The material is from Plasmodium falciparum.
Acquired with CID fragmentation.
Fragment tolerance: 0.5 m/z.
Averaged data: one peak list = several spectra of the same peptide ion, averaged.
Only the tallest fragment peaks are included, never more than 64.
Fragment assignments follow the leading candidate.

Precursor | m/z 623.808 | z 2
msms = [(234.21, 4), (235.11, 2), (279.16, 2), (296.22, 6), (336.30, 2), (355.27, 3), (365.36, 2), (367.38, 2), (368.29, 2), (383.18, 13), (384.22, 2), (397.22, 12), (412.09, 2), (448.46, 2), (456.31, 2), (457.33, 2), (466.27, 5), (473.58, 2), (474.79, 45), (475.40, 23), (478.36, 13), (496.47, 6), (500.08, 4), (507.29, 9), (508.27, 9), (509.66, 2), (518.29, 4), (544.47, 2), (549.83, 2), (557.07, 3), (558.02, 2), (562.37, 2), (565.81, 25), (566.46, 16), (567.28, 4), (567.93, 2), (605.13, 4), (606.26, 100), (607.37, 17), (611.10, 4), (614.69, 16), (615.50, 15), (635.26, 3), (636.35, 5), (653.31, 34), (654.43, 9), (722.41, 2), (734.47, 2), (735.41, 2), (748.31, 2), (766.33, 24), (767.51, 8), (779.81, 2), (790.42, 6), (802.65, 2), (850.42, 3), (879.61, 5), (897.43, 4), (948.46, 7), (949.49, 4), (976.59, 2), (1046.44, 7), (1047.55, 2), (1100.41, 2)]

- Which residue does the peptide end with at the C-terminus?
  K = lysine.

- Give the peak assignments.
  234.21  y2
397.22  y3
653.31  y5
766.33  y6
879.61  y7
1046.44  y8
722.41  b6
850.42  b7
507.29  y4-H2O
635.26  y5-H2O
636.35  y5-NH3
748.31  y6-H2O
948.46  y8-H3PO4
474.79  y8-H3PO4^2
518.29  y9-H3PO4^2
383.18  b4-H3PO4
614.69  precursor-H2O^2
384.22  b4-H3PO4 13C
654.43  y5 13C
767.51  y6 13C
949.49  y8-H3PO4 13C
1047.55  y8 13C

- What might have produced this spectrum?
  #1 LSS[+79.9663]LIQQYSK, 95%